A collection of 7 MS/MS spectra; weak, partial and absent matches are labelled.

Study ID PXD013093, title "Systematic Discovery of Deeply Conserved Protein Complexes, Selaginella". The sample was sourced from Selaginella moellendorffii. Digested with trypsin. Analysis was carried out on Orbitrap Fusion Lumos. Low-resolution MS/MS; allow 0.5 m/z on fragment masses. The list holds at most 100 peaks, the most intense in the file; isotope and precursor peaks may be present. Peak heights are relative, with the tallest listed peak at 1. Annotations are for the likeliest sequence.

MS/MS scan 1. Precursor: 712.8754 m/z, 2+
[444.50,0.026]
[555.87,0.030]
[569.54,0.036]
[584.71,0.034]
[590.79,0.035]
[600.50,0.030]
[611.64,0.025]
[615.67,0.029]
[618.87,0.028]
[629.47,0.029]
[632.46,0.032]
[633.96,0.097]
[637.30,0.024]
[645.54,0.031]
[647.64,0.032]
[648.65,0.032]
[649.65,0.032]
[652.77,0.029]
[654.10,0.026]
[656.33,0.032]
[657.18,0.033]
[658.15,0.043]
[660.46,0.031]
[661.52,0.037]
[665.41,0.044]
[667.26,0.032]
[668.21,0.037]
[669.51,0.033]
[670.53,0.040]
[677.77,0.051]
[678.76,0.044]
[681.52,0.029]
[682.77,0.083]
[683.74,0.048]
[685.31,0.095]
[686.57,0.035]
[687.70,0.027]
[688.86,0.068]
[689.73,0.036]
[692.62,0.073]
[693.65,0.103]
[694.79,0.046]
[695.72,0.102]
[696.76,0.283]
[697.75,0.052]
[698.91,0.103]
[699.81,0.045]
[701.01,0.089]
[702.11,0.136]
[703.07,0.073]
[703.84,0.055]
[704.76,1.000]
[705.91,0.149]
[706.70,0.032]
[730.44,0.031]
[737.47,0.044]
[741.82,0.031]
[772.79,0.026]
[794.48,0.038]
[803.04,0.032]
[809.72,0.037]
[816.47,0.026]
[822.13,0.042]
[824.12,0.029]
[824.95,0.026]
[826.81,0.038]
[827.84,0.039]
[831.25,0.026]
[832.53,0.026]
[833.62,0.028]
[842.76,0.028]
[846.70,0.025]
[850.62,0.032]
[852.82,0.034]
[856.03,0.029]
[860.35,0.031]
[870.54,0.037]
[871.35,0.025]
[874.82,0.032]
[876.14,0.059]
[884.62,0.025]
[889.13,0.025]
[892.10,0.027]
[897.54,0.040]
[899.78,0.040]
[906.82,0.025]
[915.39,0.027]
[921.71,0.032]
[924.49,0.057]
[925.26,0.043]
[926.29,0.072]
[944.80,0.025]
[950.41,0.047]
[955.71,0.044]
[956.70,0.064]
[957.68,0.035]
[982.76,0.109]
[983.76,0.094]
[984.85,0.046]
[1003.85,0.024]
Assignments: none made
Putative peptide: not identified

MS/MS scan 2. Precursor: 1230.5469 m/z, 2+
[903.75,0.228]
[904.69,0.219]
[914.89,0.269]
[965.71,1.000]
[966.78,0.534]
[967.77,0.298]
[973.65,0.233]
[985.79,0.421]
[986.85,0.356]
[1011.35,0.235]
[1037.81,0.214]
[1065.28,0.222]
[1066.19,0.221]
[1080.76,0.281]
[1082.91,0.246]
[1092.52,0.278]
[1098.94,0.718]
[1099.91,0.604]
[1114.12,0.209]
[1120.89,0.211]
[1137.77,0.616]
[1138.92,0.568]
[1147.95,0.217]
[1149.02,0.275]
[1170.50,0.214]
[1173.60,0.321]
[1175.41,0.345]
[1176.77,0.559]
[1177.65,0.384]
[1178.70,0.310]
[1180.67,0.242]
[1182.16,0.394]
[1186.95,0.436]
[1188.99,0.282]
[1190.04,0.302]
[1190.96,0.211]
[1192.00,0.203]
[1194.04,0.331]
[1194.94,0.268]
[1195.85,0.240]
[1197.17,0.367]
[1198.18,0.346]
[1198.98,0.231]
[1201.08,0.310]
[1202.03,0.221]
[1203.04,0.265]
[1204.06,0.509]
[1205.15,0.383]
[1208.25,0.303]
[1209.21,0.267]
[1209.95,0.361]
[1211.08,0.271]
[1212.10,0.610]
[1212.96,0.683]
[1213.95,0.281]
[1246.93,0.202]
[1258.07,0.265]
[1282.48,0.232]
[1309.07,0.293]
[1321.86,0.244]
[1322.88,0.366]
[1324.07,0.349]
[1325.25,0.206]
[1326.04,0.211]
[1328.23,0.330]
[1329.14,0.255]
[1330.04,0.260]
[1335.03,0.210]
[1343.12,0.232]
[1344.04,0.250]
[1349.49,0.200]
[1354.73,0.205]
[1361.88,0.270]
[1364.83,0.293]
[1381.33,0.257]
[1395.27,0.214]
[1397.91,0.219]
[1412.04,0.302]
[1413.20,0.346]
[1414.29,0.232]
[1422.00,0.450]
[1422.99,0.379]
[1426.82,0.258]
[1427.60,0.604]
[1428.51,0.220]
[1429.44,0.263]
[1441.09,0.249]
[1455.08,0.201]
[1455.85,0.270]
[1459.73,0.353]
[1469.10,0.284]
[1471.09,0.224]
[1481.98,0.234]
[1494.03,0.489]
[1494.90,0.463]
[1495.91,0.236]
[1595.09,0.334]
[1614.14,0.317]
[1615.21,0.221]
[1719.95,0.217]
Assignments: none made
Putative peptide: no confident match

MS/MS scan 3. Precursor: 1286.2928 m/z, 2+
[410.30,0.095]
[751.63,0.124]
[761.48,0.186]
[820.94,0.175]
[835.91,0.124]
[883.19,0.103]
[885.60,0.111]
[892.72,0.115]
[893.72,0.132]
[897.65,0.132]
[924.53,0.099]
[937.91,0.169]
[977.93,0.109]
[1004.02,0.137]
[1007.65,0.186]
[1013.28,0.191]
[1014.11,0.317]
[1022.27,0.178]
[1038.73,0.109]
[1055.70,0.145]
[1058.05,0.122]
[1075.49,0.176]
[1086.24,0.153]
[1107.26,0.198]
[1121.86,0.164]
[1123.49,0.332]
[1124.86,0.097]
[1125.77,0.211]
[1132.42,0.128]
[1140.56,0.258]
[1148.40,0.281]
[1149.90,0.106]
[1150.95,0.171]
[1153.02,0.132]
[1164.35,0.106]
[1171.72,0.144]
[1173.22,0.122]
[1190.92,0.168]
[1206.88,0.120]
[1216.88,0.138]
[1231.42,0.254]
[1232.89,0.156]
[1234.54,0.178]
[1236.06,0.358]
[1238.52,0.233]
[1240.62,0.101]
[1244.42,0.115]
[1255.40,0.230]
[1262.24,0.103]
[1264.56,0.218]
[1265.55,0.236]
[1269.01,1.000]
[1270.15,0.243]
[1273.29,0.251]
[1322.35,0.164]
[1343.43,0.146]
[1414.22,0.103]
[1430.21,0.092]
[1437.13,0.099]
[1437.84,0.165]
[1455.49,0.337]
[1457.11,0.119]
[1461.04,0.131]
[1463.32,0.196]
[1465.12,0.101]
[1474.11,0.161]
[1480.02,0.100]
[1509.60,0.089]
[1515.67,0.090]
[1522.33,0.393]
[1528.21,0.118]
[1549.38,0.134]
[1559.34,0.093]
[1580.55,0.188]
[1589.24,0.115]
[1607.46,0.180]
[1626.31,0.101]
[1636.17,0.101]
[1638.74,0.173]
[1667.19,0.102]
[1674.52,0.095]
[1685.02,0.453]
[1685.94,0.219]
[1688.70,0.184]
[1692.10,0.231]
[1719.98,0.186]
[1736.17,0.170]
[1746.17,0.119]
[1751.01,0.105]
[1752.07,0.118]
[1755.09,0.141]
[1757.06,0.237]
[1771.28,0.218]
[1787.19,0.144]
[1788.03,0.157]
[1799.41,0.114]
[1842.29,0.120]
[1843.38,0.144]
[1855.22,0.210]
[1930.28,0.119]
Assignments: none made
Putative peptide: unknown

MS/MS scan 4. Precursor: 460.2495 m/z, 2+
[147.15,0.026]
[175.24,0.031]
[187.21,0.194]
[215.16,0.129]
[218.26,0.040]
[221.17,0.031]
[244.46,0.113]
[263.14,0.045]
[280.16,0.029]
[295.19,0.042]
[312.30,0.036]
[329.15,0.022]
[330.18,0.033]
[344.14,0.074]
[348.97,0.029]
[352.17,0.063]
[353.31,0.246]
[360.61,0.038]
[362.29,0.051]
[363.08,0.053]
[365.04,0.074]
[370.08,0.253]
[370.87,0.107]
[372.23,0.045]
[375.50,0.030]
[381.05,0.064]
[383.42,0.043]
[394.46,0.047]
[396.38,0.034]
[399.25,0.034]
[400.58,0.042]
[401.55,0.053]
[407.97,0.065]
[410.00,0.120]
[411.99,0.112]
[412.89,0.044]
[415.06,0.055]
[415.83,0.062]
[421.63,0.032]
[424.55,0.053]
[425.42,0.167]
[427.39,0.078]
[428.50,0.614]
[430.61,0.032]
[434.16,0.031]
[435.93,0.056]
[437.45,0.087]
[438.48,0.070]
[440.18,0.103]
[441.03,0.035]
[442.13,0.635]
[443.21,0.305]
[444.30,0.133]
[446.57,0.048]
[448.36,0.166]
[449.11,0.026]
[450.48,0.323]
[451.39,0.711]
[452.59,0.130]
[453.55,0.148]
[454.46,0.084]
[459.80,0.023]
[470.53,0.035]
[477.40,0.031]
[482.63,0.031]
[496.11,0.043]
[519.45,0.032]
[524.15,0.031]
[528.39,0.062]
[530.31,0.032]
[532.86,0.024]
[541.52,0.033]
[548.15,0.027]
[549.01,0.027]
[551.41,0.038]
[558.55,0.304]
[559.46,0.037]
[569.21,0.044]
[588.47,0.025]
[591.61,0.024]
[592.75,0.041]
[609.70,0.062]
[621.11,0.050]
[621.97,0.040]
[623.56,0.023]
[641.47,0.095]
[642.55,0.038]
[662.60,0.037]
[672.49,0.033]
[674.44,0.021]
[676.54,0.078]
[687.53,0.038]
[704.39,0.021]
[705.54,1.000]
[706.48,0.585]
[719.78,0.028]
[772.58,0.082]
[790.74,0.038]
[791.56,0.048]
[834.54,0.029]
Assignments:
ion	m/z
y2 +PK	244.46
y5 +DAK	558.55
y6 +M(ox)	705.54
y6(2+)	353.31
y7(2+) +I	410.00
b2 +TI	215.16
b3 +M(ox)	362.29
b4 +D	477.40
b6 +AK	676.54
y6-H2O	687.53
a2	187.21
p-H2O(2+)	451.39
y5+i	559.46
y6+i	706.48
Putative peptide: TIM(ox)DAKPK 90%

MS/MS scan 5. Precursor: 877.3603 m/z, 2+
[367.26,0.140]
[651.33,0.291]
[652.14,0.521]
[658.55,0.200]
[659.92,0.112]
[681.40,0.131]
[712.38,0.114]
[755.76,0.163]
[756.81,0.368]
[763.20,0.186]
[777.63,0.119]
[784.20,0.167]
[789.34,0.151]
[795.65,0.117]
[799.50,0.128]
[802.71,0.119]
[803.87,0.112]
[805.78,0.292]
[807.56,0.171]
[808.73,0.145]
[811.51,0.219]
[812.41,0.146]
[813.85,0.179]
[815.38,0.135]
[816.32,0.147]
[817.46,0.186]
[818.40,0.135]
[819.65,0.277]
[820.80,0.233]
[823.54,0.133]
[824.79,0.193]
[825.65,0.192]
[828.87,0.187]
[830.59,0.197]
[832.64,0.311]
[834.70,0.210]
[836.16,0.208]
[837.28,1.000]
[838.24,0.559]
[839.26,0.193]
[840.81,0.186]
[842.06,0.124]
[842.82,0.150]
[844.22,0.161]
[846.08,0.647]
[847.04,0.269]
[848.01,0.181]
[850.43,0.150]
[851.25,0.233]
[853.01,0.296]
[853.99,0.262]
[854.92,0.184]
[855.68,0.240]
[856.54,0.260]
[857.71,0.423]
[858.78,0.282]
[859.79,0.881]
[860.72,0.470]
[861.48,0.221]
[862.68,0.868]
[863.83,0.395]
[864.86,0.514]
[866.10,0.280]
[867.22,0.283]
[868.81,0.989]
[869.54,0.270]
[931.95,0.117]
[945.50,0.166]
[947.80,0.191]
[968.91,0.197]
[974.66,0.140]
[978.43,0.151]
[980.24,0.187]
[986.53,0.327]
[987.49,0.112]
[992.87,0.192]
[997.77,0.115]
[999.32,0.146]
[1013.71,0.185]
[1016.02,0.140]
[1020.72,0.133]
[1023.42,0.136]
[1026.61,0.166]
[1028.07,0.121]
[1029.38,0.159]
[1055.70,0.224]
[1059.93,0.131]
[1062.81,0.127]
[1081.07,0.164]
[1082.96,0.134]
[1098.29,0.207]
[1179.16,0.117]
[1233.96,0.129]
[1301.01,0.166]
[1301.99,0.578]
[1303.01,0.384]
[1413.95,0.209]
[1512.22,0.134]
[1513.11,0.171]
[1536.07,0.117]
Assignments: none made
Putative peptide: unknown

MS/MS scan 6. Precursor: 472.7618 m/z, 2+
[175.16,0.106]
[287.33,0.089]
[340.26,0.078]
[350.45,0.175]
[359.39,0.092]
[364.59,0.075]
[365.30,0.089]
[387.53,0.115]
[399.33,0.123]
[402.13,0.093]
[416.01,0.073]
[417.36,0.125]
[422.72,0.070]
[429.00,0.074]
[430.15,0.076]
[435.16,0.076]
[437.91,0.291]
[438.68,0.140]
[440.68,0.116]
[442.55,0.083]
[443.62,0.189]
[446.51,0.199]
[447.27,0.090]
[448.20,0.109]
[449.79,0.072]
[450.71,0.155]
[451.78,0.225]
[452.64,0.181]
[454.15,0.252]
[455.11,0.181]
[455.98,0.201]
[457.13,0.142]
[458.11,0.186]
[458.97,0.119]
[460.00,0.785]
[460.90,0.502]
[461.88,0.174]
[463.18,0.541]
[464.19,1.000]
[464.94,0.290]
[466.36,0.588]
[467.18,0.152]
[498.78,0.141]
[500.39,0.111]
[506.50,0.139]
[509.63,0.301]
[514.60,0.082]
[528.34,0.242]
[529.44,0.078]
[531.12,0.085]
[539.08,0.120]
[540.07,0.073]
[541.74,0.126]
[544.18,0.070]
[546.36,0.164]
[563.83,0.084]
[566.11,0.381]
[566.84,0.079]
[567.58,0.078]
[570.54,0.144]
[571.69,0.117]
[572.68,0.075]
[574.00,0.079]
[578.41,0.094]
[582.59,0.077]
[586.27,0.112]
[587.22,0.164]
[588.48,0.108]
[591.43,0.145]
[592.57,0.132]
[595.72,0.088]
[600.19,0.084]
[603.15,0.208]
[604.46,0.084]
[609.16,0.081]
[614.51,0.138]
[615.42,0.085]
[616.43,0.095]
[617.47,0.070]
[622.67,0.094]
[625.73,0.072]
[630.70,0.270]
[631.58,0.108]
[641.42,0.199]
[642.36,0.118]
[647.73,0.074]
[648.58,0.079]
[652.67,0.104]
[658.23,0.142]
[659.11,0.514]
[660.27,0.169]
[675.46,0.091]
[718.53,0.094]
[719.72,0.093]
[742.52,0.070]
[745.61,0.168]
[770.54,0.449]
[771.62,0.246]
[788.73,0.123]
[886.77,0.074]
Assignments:
ion	m/z
y1 +R	175.16
y3 +LE	417.36
y4 +E	546.36
y5 +E	675.46
b3 +RLE	399.33
b4 +E	528.34
b5 +L	641.42
b6 +E	770.54
a6	742.52
p-H2O(2+)	464.19
b6+i	771.62
Putative peptide: RLEELER 80%

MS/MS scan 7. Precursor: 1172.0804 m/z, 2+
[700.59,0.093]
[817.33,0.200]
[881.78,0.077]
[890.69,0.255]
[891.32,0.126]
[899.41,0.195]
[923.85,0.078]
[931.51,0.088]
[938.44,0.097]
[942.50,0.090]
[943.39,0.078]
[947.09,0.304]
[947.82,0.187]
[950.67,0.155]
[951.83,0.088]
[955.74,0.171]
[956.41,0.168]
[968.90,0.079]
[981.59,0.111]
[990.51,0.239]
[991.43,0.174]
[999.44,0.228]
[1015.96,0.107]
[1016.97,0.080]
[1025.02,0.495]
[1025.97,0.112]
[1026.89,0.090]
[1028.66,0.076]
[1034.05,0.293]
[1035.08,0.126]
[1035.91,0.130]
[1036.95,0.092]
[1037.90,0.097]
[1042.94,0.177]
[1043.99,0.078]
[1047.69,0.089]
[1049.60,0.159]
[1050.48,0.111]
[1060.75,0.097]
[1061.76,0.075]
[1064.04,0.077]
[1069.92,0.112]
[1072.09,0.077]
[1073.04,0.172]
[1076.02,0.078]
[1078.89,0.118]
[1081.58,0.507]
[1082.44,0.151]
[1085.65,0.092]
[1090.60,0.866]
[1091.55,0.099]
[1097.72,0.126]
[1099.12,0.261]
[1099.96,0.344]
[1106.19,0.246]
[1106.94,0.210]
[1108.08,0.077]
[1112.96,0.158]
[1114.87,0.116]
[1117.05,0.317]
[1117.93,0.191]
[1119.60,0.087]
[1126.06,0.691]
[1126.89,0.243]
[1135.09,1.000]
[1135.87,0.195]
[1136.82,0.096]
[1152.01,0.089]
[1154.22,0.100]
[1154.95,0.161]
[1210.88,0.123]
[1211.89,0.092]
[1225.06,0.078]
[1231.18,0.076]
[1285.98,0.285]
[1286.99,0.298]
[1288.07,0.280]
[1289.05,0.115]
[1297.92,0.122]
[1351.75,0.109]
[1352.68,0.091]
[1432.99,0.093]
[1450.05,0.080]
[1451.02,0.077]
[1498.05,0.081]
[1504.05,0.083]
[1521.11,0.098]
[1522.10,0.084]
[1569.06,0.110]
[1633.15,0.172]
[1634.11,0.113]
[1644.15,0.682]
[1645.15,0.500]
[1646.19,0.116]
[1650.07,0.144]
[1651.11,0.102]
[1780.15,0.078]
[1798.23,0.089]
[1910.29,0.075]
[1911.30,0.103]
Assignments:
ion	m/z
y17	1644.15
b12	1085.65
y17+i	1645.15
Putative peptide: QAALSTQPGSSGHNLAEFISSLAG 55%